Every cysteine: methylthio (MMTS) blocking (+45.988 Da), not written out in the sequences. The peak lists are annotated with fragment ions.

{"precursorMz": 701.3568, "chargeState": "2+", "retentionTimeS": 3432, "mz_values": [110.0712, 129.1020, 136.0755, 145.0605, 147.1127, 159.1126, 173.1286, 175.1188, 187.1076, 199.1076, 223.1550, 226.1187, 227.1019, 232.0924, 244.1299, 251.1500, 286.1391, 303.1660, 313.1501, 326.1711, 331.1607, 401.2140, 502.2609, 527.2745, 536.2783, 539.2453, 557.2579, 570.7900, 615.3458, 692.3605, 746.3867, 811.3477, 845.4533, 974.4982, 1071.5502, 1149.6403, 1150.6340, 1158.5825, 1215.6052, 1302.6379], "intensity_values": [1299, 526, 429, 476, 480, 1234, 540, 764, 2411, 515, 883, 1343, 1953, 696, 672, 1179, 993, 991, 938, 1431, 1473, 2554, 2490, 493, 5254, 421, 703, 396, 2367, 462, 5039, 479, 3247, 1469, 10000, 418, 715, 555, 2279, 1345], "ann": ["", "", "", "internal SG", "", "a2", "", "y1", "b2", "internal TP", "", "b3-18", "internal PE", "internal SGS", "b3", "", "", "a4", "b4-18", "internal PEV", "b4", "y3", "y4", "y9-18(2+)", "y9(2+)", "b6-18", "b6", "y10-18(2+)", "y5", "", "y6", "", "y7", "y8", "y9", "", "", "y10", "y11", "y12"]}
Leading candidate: VSGSPEVMLTPER [99%]
Modified residues: none; Formula: C59H100N16O21S; Precursor mass error: +1.5 ppm; Share of listed intensity explained: 86%; Bond coverage: 11 of 12; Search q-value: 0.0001; Residues the ladder does not order: P11-E12

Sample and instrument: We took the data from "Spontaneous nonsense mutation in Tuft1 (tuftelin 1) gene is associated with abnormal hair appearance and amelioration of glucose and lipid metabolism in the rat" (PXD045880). Source species: Rattus norvegicus. The sample: strain: BXH6 recombinant inbred; material: liver; genotype: Tuft1 nonsense mutant. The protein sample was treated with trypsin for digestion. Data were collected with HCD fragmentation on Orbitrap Exploris 480.